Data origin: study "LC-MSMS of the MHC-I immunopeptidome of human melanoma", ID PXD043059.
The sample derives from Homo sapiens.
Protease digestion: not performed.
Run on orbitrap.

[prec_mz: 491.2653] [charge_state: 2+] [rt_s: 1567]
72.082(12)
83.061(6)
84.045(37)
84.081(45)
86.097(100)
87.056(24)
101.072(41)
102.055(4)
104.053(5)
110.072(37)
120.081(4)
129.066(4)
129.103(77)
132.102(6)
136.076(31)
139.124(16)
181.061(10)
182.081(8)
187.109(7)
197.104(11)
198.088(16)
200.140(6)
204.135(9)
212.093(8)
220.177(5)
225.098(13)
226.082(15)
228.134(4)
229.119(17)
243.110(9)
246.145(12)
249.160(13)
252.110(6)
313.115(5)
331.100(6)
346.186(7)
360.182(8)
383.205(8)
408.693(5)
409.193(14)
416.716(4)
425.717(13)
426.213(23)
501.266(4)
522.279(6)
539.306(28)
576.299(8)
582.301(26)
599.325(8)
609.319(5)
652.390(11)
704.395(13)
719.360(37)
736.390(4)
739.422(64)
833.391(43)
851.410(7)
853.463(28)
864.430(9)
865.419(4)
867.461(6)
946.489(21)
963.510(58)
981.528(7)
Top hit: QNSIRHNL
Certainty: 0.80
Alternatives: QNSLRHNL - 0.15
Peak annotations (best match): Imm-Q-NH3 = 84.045, Imm-L/I = 86.097, Imm-N = 87.056, a1 = 101.072, Imm-H = 110.072, y1 = 132.102, b2-H2O = 225.098, b2-NH3 = 226.082, y2-H2O = 228.134, y2-NH3 = 229.119, b2 = 243.110, y2 = 246.145, int HN = 252.110, b3-NH3 = 313.115, b6-NH3^2+ = 360.182, y3 = 383.205, b7-H2O^2+ = 416.716, b7^2+ = 425.717, y4-NH3 = 522.279, y4 = 539.306, b5-NH3 = 582.301, b5 = 599.325, y5 = 652.390, b6-NH3 = 719.360, b6 = 736.390, y6 = 739.422, y7 = 853.463, p = 981.528